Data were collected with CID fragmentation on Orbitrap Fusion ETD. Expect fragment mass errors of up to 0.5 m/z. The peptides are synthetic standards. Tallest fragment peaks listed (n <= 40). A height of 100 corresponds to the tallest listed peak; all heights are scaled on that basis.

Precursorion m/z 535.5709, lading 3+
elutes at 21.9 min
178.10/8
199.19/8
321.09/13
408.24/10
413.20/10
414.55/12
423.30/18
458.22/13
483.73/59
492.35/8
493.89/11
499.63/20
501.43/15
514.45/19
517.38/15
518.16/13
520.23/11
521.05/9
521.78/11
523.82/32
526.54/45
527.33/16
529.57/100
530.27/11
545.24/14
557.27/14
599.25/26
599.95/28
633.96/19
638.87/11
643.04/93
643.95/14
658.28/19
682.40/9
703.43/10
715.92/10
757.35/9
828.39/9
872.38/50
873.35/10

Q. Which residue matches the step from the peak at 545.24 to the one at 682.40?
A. Measured gap 137.16 versus residue mass 137.06: a match to histidine (H).

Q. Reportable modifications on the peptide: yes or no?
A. Yes. On the peptide: carbamidomethylation on C1 and carbamidomethylation on C2.

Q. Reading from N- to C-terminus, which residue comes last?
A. R = arginine.

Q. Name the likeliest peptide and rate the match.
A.
1. C(cam)C(cam)SPVGVYHSPADR: 99%

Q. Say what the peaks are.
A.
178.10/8 ?
199.19/8 ?
321.09/13 b2
408.24/10 b3
413.20/10 ?
414.55/12 ?
423.30/18 y7++
458.22/13 y4
483.73/59 ?
492.35/8 ?
493.89/11 ?
499.63/20 ?
501.43/15 y9++
514.45/19 ?
517.38/15 ?
518.16/13 ?
520.23/11 ?
521.05/9 ?
521.78/11 b9-H2O++
523.82/32 ?
526.54/45 ?
527.33/16 ?
529.57/100 precursor-H2O+++
530.27/11 ?
545.24/14 y5
557.27/14 ?
599.25/26 y11++
599.95/28 ?
633.96/19 y12-H2O++
638.87/11 ?
643.04/93 y12++
643.95/14 ?
658.28/19 b12++
682.40/9 y6
703.43/10 ?
715.92/10 b13++
757.35/9 ?
828.39/9 ?
872.38/50 ?
873.35/10 ?

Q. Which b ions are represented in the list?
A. b2, b3, b12 and b13.

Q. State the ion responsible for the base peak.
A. The identity of the m/z 529.57 peak is precursor-H2O+++: the whole peptide after loss of water.

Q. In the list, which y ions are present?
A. y4, y5, y6, y7, y9, y11 and y12.